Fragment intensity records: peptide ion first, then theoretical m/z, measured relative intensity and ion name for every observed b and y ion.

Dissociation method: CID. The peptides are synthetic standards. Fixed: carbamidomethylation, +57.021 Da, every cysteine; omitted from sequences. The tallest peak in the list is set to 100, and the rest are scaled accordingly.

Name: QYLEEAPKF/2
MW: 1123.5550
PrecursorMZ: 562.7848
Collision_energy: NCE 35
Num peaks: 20
166.086 15 y1
292.129 11 b2
294.181 15 y2
296.160 1 y5^2
360.682 4 y6^2
391.234 97 y3
405.213 12 b3
417.224 13 y7^2
462.271 100 y4
480.245 54 b8^2
498.755 5 y8^2
534.256 19 b4
591.314 53 y5
663.298 10 b5
720.356 49 y6
734.336 14 b6
831.388 11 b7
833.440 34 y7
959.483 13 b8
996.504 6 y8

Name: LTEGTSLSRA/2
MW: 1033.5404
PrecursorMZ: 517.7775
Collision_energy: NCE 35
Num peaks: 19
215.139 38 b2
246.156 9 y2
317.680 2 y6^2
333.188 49 y3
344.182 4 b3
401.203 27 b4
410.712 23 y8^2
446.272 34 y4
461.235 19 y9^2
473.254 76 b9^2
502.251 23 b5
533.304 48 y5
589.283 5 b6
634.352 24 y6
691.373 64 y7
702.367 9 b7
789.399 1 b8
820.416 100 y8
921.464 12 y9

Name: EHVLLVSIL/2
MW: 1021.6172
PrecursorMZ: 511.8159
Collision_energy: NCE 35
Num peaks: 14
245.186 21 y2
267.109 1 b2
332.218 49 y3
366.177 1 b3
389.727 9 b7^2
431.286 30 y4
446.269 86 b8^2
479.261 8 b4
544.370 5 y5
592.345 24 b5
657.455 1 y6
691.414 100 b6
778.446 40 b7
891.530 22 b8

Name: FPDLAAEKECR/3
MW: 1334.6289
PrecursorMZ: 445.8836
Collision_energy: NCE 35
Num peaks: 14
245.128 4 b2
296.647 2 y4^2
335.150 4 y2
360.155 1 b3
396.687 76 y6^2
432.206 6 y7^2
436.729 2 b8^2
464.192 3 y3
488.748 6 y8^2
501.251 1 b9^2
546.261 50 y9^2
592.287 2 y4
594.788 100 y10^2
792.367 1 y6

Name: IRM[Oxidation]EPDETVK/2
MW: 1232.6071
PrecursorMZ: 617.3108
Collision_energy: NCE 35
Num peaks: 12
347.229 18 y3
476.271 100 y4
482.718 9 y8^2
494.724 27 b8^2
546.270 27 b4
560.769 18 y9^2
688.351 27 y6
758.350 100 b6
887.393 45 b7
964.429 9 y8
988.440 18 b8
1087.509 73 b9

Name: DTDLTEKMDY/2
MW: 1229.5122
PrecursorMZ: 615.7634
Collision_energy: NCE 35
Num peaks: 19
182.081 16 y1
217.082 8 b2
297.108 33 y2
332.109 40 b3
428.149 13 y3
445.193 28 b4
507.726 5 y8^2
525.226 37 b9^2
546.241 27 b5
556.244 24 y4
558.250 3 y9^2
675.283 12 b6
685.286 40 y5
786.334 97 y6
803.378 12 b7
899.418 15 y7
934.419 53 b8
1014.445 28 y8
1049.446 100 b9

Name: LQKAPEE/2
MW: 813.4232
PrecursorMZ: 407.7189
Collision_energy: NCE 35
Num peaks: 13
148.060 9 y1
242.150 38 b2
277.103 1 y2
334.192 9 b6^2
351.177 12 y6^2
370.245 5 b3
374.156 13 y3
441.282 11 b4
445.193 8 y4
538.335 2 b5
573.288 100 y5
667.377 16 b6
701.346 18 y6

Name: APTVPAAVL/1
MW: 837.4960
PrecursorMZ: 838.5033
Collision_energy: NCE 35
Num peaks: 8
369.213 5 b4
466.266 2 b5
470.297 100 y5
537.303 8 b6
569.366 8 y6
608.340 30 b7
707.409 72 b8
767.466 2 y8

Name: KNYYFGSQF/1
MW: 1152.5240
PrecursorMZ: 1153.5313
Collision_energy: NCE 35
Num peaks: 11
406.208 5 b3
438.198 3 y4
569.272 23 b4
585.267 22 y5
716.340 47 b5
748.330 22 y6
773.362 21 b6
860.394 47 b7
911.393 15 y7
988.452 100 b8
1025.436 8 y8

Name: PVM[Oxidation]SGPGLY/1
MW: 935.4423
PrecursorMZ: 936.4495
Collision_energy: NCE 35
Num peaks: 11
344.164 14 b3
431.196 7 b4
449.239 18 y4
488.217 16 b5
506.261 12 y5
585.270 2 b6
593.293 15 y6
642.292 9 b7
740.328 26 y7
755.376 100 b8
839.397 2 y8

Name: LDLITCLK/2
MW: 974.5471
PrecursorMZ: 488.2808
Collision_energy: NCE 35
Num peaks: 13
229.118 27 b2
260.197 2 y2
342.202 30 b3
374.225 8 y6^2
420.228 10 y3
455.286 22 b4
521.275 100 y4
556.334 3 b5
634.359 56 y5
716.365 1 b6
747.443 81 y6
829.449 3 b7
862.470 10 y7

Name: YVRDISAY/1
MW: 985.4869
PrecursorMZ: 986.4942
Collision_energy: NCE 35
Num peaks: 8
340.150 2 y3
419.240 14 b3
534.267 40 b4
647.351 8 b5
724.362 12 y6
734.383 11 b6
805.420 39 b7
823.431 100 y7